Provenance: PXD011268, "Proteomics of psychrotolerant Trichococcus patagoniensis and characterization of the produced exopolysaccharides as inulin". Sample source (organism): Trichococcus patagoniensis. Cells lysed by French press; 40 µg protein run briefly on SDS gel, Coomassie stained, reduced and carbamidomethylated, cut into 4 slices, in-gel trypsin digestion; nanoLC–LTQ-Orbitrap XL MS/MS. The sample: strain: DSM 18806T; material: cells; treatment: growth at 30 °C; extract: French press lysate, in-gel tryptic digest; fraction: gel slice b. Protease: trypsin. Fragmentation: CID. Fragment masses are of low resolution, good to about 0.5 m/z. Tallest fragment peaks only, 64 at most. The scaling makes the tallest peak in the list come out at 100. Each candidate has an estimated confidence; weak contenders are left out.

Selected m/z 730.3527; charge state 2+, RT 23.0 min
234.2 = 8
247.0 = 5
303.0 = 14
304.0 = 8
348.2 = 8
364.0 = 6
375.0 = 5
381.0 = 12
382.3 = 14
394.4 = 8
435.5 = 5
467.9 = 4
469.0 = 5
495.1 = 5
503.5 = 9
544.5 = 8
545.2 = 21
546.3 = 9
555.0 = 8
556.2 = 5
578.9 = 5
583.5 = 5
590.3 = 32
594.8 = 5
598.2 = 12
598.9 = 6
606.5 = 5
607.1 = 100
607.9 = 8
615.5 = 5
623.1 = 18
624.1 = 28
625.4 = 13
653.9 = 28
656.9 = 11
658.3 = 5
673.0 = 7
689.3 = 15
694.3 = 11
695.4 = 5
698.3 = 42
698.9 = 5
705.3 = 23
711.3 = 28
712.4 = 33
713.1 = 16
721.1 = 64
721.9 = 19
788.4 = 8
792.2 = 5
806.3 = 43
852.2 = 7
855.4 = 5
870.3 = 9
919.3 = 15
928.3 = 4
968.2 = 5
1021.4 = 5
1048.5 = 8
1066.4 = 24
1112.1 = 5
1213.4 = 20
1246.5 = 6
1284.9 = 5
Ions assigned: 375.0: y(3) +SIR, 590.3: y(5) +SQ, 705.3: y(6) +D, 806.3: y(7) +T, 919.3: y(8) +L, 1066.4: y(9) +M[Oxidation], 1213.4: y(10) +M[Oxidation], 607.1: y(10)++, 656.9: y(11)++ +V, 247.0: b(2) +FV, 870.3: b(7), 788.4: y(7)-H2O, 1048.5: y(9)-H2O, 598.2: y(10)-H2O++, 852.2: b(7)-H2O, 721.1: precursor-H2O++
Ranked matches:
- FVM[Oxidation]M[Oxidation]LTDSQSIR: 0.99
Mods: oxidation on M3 and oxidation on M4
Formula: C61H102N16O21S2
Theoretical neutral mass: 1458.6847 Da
Mass error: +4.2 ppm
Matched intensity: 43%
Cleavages seen: 8 of 11
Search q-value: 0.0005
Protein match: Lysine--tRNA ligase (lysS, A0A2T5IPC8)
Position in protein: 477-488
Taxon: Trichococcus patagoniensis
Neutral mass: 1458.691 Da
Order not fixed by the main ion series: S8-Q9, S10-R12